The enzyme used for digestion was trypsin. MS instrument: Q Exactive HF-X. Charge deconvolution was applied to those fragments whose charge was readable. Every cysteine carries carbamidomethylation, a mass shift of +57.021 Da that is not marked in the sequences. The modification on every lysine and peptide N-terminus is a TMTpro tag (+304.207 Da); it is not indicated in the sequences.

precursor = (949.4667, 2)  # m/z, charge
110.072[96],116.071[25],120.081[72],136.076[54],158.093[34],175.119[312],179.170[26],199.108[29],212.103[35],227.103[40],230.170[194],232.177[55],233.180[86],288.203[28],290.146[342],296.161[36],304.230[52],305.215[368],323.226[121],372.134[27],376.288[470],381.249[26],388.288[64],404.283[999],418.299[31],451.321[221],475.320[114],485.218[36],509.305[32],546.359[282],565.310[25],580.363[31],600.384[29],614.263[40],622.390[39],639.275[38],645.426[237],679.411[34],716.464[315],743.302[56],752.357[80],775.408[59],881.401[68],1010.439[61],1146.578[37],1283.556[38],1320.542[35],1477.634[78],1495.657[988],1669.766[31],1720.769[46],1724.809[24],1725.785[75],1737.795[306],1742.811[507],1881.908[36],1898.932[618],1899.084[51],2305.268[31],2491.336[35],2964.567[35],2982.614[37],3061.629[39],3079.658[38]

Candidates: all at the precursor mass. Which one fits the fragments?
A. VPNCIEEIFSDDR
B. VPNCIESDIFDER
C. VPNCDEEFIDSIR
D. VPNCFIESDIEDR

VPNCIEEIFSDDR, listed as A.

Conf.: high, 99%
Assignments: {"F immonium": 120.081, "y(1)-17": 158.093, "y(1)": 175.119, "y(2)": 290.146, "cleaved tag": 305.215, "PNC internal": 372.134, "a(1)": 376.288, "b(1)": 404.283, "PNCI internal": 485.218, "PNCIE internal": 614.263, "y(5)": 639.275, "PNCIEE internal": 743.302, "y(6)": 752.357, "b(4)": 775.408, "y(7)": 881.401, "y(8)": 1010.439, "b(7)": 1146.578, "y(10)": 1283.556, "y(12)-17": 1477.634}